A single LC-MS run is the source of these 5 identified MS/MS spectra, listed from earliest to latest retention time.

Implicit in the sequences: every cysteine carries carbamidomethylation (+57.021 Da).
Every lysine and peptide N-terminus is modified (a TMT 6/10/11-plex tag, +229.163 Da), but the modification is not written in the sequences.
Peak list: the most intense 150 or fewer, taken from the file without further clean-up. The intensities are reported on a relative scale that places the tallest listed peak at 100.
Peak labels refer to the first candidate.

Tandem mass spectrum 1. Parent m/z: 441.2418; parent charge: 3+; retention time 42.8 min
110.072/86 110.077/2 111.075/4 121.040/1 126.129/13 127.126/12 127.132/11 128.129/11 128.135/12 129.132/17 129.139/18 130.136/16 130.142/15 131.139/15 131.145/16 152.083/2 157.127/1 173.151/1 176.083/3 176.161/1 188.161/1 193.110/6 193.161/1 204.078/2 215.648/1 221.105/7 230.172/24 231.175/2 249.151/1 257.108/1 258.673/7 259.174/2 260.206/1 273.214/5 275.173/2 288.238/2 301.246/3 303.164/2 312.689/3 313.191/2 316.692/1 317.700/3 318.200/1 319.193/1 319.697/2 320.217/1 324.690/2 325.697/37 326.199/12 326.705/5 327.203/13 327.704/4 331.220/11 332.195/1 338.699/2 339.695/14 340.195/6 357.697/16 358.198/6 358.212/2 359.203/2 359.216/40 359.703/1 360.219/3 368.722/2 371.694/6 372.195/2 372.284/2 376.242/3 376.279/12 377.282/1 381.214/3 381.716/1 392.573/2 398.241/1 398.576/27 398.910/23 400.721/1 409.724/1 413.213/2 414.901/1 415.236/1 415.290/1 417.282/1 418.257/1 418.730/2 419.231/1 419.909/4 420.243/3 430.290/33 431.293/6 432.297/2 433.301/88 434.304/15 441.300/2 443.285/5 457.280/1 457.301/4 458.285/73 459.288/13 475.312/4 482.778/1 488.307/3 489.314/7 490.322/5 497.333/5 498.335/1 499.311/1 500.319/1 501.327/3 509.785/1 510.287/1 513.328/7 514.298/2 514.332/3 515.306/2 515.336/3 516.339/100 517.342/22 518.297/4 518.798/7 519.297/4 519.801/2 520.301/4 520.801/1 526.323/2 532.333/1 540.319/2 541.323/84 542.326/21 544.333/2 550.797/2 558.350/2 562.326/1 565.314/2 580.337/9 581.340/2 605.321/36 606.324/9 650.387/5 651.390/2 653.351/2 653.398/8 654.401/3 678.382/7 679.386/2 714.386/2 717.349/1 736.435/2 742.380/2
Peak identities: y1 376.279; y2 433.301; y3 580.337; b1 359.216; b2 458.285; b3 605.321; b4 742.380; b4^2+ 371.694; y2-18 415.290; y3-64 516.339; y3-18 562.326; y4-64 653.398; b3-64 541.323; b4-64 678.382; a1 331.220; a2 430.290; a4 714.386; precursor-64^3+ 419.909; immonium H 110.072; cleaved tag 230.172; reporter ion 126.129; reporter ion 127.126; reporter ion 127.132; reporter ion 128.129; reporter ion 128.135; reporter ion 129.132; reporter ion 129.139; reporter ion 130.136; reporter ion 130.142; reporter ion 131.139; reporter ion 131.145; immonium H M+1 111.075; cleaved tag M+1 231.175; b1 M+1 360.219; b4^2+ M+1 372.195; y1 M+1 377.282; precursor-64^3+ M+1 420.243; a2 M+1 431.293; a2 M+2 432.297; y2 M+1 434.304; b2 M+1 459.288; y3-64 M+1 517.342; b3-64 M+1 542.326; y3 M+1 581.340; b3 M+1 606.324; y4-64 M+1 654.401; b4-64 M+1 679.386
Suggested sequence: EVM[Oxidation]HM[Oxidation]GK
How sure: 99%
PTMs: oxidation on M3 and oxidation on M5
Organism: Desulfitobacterium hafniense

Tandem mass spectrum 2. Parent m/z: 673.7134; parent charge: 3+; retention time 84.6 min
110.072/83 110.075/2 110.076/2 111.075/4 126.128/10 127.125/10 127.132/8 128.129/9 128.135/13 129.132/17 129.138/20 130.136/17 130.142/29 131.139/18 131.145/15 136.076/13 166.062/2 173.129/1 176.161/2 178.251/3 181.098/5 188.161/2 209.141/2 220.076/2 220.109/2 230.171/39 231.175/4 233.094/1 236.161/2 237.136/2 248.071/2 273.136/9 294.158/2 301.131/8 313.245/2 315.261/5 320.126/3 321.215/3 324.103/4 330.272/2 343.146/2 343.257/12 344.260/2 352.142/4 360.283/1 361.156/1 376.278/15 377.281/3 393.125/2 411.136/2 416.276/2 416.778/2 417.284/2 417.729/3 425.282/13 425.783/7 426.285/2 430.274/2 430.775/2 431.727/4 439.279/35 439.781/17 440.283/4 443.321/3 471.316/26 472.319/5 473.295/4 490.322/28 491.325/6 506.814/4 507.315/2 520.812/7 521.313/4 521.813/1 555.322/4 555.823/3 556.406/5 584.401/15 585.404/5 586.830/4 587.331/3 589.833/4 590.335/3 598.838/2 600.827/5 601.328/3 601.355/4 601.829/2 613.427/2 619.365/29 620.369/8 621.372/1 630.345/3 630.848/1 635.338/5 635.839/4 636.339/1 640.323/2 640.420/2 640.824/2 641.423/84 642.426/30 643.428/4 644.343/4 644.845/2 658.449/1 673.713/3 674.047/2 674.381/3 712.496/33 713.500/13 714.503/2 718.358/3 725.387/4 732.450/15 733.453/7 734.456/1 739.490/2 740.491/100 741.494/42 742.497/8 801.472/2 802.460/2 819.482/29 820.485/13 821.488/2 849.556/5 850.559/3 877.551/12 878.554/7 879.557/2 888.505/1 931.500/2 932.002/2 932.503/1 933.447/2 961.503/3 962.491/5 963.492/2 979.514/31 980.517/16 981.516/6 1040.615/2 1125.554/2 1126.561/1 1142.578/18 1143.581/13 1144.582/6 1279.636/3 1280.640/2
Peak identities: y1 376.278; y2 490.322; y3 619.365; y4 732.450; y5 819.482; y6 979.514; y7 1142.578; y8 1279.636; y8^2+ 640.323; b1 343.257; b2 471.316; b3 584.401; b4 641.423; b5 740.491; b6 877.551; b6^2+ 439.279; b7 1040.615; b7^2+ 520.812; b8^2+ 600.827; b9^2+ 644.343; y2-17 473.295; y3-18 601.355; y5-18 801.472; y5-17 802.460; y6-18 961.503; y6-17 962.491; y7-17 1125.554; b6-18^2+ 430.274; b9-18^2+ 635.338; a1 315.261; a2 443.321; a3 556.406; a4 613.427; a5 712.496; a6 849.556; precursor^3+ 673.713; internal VH-28 209.141; internal CS-28 220.076; internal VH 237.136; internal CS 248.071; internal HY-28 273.136; internal GVH 294.158; internal HY 301.131; internal YC 324.103; internal CSL-18 343.146; internal CSL 361.156; internal YCS-18 393.125; internal YCS 411.136; immonium H 110.072; immonium Y 136.076; cleaved tag 230.171; reporter ion 126.128; reporter ion 127.125; reporter ion 127.132; reporter ion 128.129; reporter ion 128.135; reporter ion 129.132; reporter ion 129.138; reporter ion 130.136; reporter ion 130.142; reporter ion 131.139; reporter ion 131.145; immonium H M+1 111.075; cleaved tag M+1 231.175; b1 M+1 344.260; y1 M+1 377.281; b6-18^2+ M+1 430.775; b6^2+ M+1 439.781; b6^2+ M+2 440.283; b2 M+1 472.319; y2 M+1 491.325; b7^2+ M+1 521.313; b7^2+ M+2 521.813; b3 M+1 585.404; b8^2+ M+1 601.328; b8^2+ M+2 601.829; y3 M+1 620.369; y3 M+2 621.372; b9-18^2+ M+1 635.839; b9-18^2+ M+2 636.339; y8^2+ M+1 640.824; b4 M+1 642.426; b4 M+2 643.428; b9^2+ M+1 644.845; precursor^3+ M+1 674.047; precursor^3+ M+2 674.381; a5 M+1 713.500; a5 M+2 714.503; y4 M+1 733.453; y4 M+2 734.456; b5 M+1 741.494; b5 M+2 742.497; y5 M+1 820.485; y5 M+2 821.488; a6 M+1 850.559; b6 M+1 878.554; b6 M+2 879.557; y6-17 M+1 963.492; y6 M+1 980.517; y6 M+2 981.516; y7-17 M+1 1126.561; y7 M+1 1143.581; y7 M+2 1144.582; y8 M+1 1280.640
Suggested sequence: LQLGVHYCSLENK
How sure: 99%
PTMs: only the fixed ones
Organism: Desulfitobacterium hafniense

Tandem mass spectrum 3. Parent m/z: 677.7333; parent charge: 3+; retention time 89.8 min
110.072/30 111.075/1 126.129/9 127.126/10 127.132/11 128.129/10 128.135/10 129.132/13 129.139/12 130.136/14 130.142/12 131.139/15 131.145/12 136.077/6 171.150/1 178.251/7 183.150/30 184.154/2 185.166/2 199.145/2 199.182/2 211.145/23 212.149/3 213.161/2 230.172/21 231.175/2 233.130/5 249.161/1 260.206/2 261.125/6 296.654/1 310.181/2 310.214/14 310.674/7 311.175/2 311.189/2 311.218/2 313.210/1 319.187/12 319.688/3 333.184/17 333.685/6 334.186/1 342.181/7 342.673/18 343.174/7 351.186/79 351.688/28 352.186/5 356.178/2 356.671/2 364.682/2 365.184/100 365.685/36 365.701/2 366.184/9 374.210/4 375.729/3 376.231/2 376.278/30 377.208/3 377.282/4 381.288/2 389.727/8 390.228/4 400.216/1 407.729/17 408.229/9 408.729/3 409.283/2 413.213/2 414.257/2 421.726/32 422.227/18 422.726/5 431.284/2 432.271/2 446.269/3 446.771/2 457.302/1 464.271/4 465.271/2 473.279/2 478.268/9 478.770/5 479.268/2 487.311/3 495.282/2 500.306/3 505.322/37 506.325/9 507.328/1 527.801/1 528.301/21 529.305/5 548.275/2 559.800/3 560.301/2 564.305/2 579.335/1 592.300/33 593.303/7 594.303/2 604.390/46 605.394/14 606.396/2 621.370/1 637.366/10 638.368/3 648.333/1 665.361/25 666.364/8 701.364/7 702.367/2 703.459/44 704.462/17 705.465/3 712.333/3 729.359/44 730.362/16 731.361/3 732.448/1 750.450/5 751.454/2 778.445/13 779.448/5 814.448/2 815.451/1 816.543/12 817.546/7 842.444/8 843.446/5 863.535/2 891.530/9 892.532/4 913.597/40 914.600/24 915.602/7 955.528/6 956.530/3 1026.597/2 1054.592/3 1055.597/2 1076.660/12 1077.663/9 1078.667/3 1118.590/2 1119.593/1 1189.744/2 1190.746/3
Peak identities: y1 376.278; y2 505.322; y3 604.390; y4 703.459; y5 816.543; y6 913.597; y6^2+ 457.302; y7 1076.660; y8 1189.744; b1 377.208; b3 592.300; b4 729.359; b4^2+ 365.184; b5 842.444; b5^2+ 421.726; b6 955.528; b6^2+ 478.268; b7 1118.590; b7^2+ 559.800; y2-18 487.311; b2-64 414.257; b3-64 528.301; b4-64 665.361; b4-17 712.333; b4-18^2+ 356.178; b4-17^2+ 356.671; b5-64 778.445; b5-17^2+ 413.213; b6-64 891.530; b7-64 1054.592; a3 564.305; a4 701.364; a5 814.448; internal VV-28 171.150; internal PI-28 183.150; internal IV-28 185.166; internal VV 199.145; internal PI 211.145; internal IV 213.161; internal YP-28 233.130; internal YP 261.125; internal PIV 310.214; internal IYP 374.210; internal PIVV 409.283; internal YPIV 473.279; immonium H 110.072; immonium Y 136.077; cleaved tag 230.172; reporter ion 126.129; reporter ion 127.126; reporter ion 127.132; reporter ion 128.129; reporter ion 128.135; reporter ion 129.132; reporter ion 129.139; reporter ion 130.136; reporter ion 130.142; reporter ion 131.139; reporter ion 131.145; immonium H M+1 111.075; internal PI-28 M+1 184.154; internal PI M+1 212.149; cleaved tag M+1 231.175; b4^2+ M+1 365.685; b4^2+ M+2 366.184; y1 M+1 377.282; b5^2+ M+1 422.227; b5^2+ M+2 422.726; b6^2+ M+1 478.770; b6^2+ M+2 479.268; y2 M+1 506.325; y2 M+2 507.328; b3-64 M+1 529.305; b7^2+ M+1 560.301; b3 M+1 593.303; b3 M+2 594.303; y3 M+1 605.394; y3 M+2 606.396; b4-64 M+1 666.364; a4 M+1 702.367; y4 M+1 704.462; y4 M+2 705.465; b4 M+1 730.362; b4 M+2 731.361; b5-64 M+1 779.448; a5 M+1 815.451; y5 M+1 817.546; b5 M+1 843.446; b6-64 M+1 892.532; y6 M+1 914.600; y6 M+2 915.602; b6 M+1 956.530; b7-64 M+1 1055.597; y7 M+1 1077.663; y7 M+2 1078.667; b7 M+1 1119.593; y8 M+1 1190.746
Suggested sequence: M[Oxidation]TNHLIYPIVVEK
How sure: 99%
PTMs: oxidation on M1
Organism: Desulfitobacterium hafniense

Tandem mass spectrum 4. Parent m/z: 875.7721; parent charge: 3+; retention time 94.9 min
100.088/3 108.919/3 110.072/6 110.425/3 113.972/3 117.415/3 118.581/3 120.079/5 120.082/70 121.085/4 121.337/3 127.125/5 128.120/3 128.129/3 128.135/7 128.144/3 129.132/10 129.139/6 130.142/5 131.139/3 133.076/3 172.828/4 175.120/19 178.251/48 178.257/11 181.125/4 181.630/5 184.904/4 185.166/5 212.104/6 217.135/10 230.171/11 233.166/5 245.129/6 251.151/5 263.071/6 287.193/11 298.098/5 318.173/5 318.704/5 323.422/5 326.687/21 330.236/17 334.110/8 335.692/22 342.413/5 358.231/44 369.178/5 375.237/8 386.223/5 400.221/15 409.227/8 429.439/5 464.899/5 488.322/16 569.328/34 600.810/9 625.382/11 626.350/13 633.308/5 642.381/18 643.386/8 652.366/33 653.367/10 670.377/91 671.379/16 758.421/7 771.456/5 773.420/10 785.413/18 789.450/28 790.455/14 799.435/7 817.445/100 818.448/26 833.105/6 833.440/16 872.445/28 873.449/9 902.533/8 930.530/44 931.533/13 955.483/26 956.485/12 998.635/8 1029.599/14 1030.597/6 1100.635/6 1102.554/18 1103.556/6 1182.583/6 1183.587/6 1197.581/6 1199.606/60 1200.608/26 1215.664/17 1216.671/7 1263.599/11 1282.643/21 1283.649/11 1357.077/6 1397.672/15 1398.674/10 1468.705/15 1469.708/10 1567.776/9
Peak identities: y1 175.120; y3 375.237; y4 488.322; y5 625.382; y6 785.413; y7 872.445; y10 1263.599; b1 287.193; b2 358.231; b4 569.328; b5 670.377; b6 817.445; b7 930.530; b8 1029.599; b9 1100.635; b10 1215.664; y8-64 955.483; y9-64 1102.554; y10-64 1199.606; b5-18 652.366; b6-18 799.435; a2 330.236; a5 642.381; a6 789.450; a7 902.533; internal PN 212.104; internal PF-28 217.135; internal PF 245.129; internal HL 251.151; internal DM[Oxidation] 263.071; internal CH 298.098; internal ADM[Oxidation] 334.110; immonium H 110.072; immonium F 120.082; cleaved tag 230.171; reporter ion 127.125; reporter ion 128.129; reporter ion 128.135; reporter ion 129.132; reporter ion 129.139; reporter ion 130.142; reporter ion 131.139; immonium F M+1 121.085; a5 M+1 643.386; b5-18 M+1 653.367; b5 M+1 671.379; a6 M+1 790.455; b6 M+1 818.448; y7 M+1 873.449; b7 M+1 931.533; y8-64 M+1 956.485; b8 M+1 1030.597; y9-64 M+1 1103.556; y10-64 M+1 1200.608; b10 M+1 1216.671
Suggested sequence: GAPNTFIVADM[Oxidation]PFM[Oxidation]SCHLSIR
How sure: 99%
PTMs: oxidation on M11 and oxidation on M14
Organism: Desulfitobacterium hafniense

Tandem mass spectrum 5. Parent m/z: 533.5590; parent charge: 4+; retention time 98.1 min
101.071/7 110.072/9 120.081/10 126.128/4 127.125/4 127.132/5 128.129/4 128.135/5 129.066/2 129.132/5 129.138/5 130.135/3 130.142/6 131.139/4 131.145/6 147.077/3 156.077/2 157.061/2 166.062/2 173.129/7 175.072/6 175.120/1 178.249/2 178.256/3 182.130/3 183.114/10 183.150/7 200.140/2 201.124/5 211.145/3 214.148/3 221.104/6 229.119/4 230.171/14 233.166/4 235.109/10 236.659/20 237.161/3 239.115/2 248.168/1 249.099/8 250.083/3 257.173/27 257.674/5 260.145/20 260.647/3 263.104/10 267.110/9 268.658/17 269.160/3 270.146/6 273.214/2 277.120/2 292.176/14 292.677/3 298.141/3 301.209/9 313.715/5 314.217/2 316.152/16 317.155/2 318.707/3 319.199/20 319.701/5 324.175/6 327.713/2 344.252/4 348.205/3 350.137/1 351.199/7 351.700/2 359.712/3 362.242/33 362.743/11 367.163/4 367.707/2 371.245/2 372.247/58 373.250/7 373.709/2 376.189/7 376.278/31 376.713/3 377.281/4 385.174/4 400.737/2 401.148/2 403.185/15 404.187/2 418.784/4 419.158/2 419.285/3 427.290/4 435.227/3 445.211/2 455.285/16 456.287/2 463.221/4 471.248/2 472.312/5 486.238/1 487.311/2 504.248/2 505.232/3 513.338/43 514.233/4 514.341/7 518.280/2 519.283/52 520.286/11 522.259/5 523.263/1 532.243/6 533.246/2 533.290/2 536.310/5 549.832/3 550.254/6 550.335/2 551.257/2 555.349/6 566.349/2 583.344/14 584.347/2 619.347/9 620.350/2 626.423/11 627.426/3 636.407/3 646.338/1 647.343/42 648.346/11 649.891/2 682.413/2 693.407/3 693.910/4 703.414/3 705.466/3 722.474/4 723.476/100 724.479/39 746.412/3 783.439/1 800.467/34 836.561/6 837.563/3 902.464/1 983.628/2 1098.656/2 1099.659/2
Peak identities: y1 376.278; y2 513.338; y2^2+ 257.173; y3 626.423; y3^2+ 313.715; y4 723.476; y4^2+ 362.242; y5 836.561; y5^2+ 418.784; y6 983.628; y7 1098.656; y7^2+ 549.832; y9^2+ 649.891; y10^2+ 693.407; b1 301.209; b2 372.247; b3 519.283; b4 647.343; b5 746.412; y4-18 705.466; b3-64 455.285; b4-64 583.344; b5-64 682.413; b7-18 902.464; a1 273.214; a2 344.252; a4 619.347; internal SS-28 147.077; internal SS-18 157.061; internal SL-28 173.129; internal SS 175.072; internal SL-18 183.114; internal IP-28 183.150; internal SL 201.124; internal IP 211.145; internal LD 229.119; internal DF-28 235.109; internal DF 263.104; internal SLD-18 298.141; internal SLD 316.152; internal PLH 348.205; internal LDF 376.189; internal SSLD 403.185; internal SLDF 463.221; immonium Q 101.071; immonium H 110.072; immonium F 120.081; cleaved tag 230.171; reporter ion 126.128; reporter ion 127.125; reporter ion 127.132; reporter ion 128.129; reporter ion 128.135; reporter ion 129.132; reporter ion 129.138; reporter ion 130.135; reporter ion 130.142; reporter ion 131.139; reporter ion 131.145; y2^2+ M+1 257.674; y3^2+ M+1 314.217; internal SLD M+1 317.155; y4^2+ M+1 362.743; b2 M+1 373.250; y1 M+1 377.281; internal SSLD M+1 404.187; y5^2+ M+1 419.285; b3-64 M+1 456.287; y2 M+1 514.341; b3 M+1 520.286; y7^2+ M+1 550.335; b4-64 M+1 584.347; a4 M+1 620.350; y3 M+1 627.426; b4 M+1 648.346; y10^2+ M+1 693.910; y4 M+1 724.479; y5 M+1 837.563; y7 M+1 1099.659
Suggested sequence: AAM[Oxidation]QVSSLDFIPLHK
How sure: 99%
PTMs: oxidation on M3
Organism: Desulfitobacterium hafniense

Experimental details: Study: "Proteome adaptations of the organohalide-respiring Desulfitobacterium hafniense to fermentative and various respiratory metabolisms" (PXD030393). Sample source (organism): Desulfitobacterium hafniense DCB-2. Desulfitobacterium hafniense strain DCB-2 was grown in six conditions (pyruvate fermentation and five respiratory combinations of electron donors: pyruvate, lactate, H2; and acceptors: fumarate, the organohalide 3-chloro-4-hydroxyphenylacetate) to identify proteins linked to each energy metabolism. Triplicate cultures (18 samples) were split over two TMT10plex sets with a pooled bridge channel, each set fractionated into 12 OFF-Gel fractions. The sample: strain: DCB-2; material: cells; extract: OFF-Gel peptide fraction; fraction: 09. The proteins were cleaved with trypsin. Instrument: Orbitrap Fusion Lumos (fragmentation by HCD).